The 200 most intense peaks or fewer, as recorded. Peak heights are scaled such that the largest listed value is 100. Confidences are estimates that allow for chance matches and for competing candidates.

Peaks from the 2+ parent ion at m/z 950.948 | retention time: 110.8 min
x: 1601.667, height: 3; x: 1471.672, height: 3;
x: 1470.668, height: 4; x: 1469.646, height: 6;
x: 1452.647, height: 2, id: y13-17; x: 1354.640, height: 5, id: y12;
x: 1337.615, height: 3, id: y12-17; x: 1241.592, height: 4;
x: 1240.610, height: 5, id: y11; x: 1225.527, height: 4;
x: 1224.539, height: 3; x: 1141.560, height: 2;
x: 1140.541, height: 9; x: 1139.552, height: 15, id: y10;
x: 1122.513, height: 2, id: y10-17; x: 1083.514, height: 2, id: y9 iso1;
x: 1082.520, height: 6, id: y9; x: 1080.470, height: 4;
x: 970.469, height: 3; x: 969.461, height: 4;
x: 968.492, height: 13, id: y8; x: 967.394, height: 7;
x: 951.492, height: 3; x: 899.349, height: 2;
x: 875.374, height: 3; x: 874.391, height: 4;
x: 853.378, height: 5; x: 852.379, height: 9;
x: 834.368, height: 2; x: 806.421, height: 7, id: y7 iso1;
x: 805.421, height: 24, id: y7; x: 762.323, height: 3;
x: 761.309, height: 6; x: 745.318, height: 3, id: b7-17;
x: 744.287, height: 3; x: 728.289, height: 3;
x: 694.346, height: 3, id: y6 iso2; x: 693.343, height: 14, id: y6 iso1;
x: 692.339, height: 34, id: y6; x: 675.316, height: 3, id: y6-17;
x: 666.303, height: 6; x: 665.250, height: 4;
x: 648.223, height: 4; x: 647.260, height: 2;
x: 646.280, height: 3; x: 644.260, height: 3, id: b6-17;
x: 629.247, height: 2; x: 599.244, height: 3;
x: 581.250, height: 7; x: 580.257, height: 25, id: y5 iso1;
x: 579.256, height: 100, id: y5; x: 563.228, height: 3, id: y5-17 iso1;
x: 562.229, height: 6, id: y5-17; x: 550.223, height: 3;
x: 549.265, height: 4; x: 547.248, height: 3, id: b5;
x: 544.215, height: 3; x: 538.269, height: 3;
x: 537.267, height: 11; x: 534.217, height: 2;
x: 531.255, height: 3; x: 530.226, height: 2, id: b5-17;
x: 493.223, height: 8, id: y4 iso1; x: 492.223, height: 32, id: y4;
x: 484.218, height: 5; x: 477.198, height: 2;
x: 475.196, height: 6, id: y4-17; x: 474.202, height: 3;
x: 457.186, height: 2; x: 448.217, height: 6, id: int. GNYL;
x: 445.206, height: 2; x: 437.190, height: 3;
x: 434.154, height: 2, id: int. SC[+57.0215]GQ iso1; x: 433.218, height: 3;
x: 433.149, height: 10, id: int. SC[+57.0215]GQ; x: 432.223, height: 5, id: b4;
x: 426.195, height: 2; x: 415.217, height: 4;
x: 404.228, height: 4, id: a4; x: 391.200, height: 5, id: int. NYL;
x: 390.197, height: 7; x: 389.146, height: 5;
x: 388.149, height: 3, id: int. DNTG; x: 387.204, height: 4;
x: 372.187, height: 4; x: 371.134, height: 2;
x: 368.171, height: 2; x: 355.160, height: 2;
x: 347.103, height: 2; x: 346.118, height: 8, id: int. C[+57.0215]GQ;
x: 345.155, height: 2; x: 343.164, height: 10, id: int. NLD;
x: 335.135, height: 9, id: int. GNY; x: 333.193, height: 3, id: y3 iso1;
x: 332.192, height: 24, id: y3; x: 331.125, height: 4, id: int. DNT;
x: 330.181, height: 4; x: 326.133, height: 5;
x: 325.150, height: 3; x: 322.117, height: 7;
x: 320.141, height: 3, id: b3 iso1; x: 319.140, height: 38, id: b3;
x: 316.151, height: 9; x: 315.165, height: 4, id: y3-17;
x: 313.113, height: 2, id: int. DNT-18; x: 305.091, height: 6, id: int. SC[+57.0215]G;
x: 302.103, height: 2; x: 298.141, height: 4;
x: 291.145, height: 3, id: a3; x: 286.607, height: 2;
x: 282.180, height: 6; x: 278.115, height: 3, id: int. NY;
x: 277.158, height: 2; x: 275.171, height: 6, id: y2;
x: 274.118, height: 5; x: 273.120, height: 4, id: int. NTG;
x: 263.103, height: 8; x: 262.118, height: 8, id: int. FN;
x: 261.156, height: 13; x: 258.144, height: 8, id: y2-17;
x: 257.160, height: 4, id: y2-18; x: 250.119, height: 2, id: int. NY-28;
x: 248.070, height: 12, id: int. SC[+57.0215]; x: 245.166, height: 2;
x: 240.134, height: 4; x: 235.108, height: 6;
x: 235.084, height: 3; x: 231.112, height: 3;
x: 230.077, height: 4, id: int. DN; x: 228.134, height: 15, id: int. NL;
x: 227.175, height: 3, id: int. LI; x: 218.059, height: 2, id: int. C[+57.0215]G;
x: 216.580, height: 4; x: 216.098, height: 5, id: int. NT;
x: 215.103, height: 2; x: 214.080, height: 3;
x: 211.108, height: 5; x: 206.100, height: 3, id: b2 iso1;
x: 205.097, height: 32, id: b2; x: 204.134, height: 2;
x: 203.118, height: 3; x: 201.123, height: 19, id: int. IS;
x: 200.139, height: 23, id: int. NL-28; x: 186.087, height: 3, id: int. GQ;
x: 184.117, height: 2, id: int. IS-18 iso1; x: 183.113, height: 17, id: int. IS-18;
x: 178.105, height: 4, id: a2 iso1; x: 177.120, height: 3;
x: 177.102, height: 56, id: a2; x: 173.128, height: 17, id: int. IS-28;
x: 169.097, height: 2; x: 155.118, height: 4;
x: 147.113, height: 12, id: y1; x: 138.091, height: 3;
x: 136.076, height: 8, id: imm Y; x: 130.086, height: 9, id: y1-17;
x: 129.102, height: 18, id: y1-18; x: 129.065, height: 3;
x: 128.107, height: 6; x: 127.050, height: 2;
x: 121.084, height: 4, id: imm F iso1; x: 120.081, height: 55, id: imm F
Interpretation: GFNLDNTGNYLISC[+57.0215]GQK
Confidence in the match: confident
Lower-ranked matches: -
Modifications: carbamidomethylation on C14
Formula: C81H125N23O28S
Matched intensity: 71%
Bond coverage: 15 of 16
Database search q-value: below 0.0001
Taxon: Proteus mirabilis
Observed mass: 1899.881 Da
Order not shown by the fragments: G1-F2

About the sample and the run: The study covers Candida albicans and Proteus mirabilis HI4320. Experimental condition: strain: HI4320; medium: KBM cell culture medium; treatment: none (unconditioned medium); time: 5 h. Proteins were subjected to digestion with trypsin. Measurements were performed with Q Exactive HF as the instrument.